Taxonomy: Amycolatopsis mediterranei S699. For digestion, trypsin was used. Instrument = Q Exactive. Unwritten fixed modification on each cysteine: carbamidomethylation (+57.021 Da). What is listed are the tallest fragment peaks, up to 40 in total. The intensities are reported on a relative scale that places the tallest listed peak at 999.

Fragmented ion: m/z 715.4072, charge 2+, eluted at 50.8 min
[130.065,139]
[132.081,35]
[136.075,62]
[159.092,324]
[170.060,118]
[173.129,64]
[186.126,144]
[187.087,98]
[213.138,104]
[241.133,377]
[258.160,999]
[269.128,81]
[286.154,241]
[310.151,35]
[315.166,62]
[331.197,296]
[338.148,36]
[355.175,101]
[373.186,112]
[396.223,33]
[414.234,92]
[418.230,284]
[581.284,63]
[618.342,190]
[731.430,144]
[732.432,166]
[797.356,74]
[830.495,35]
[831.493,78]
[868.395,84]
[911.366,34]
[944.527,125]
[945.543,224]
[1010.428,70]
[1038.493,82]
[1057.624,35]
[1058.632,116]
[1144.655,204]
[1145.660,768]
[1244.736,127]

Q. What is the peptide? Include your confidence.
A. WVSINVLSISPSK
Chance of being right: 99%

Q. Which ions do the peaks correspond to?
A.
m/z 331.197: y3
m/z 418.230: y4
m/z 618.342: y6
m/z 731.430: y7
m/z 830.495: y8
m/z 1057.624: y10
m/z 1144.655: y11
m/z 286.154: b2
m/z 373.186: b3
m/z 355.175: b3-H2O
m/z 258.160: a2
m/z 315.166: internal-SIN
m/z 414.234: internal-VSIN
m/z 159.092: immonium W